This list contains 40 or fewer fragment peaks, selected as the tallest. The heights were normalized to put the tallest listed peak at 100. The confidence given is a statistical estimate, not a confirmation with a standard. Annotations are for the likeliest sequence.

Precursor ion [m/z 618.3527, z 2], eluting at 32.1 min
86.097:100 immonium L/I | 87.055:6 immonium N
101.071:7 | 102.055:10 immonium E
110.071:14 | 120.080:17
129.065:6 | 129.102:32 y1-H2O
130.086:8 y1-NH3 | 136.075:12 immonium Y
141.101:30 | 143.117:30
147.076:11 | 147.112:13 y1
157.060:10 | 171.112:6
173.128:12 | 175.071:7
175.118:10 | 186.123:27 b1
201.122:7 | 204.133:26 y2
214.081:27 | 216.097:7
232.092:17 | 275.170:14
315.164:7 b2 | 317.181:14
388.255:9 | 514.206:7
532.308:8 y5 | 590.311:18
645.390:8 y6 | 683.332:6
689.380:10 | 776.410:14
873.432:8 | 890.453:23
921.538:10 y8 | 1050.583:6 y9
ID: (+57.02)-KEYILTNLGK (65%) or K(+57.02)EYILTNLGK (15%) or KE(+57.02)YILTNLGK (5%)
Source protein: ATP synthase subunit b', chloroplastic (atpF2, A0T0E8) | Location: 56-65 | Taxon: Phaeodactylum tricornutum

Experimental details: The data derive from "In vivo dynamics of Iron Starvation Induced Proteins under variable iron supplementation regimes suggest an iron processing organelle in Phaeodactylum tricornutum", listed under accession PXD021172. Sample organism: Phaeodactylum tricornutum. The sample: material: cells. Protein digestion was performed with trypsin. The data come from Q Exactive Plus.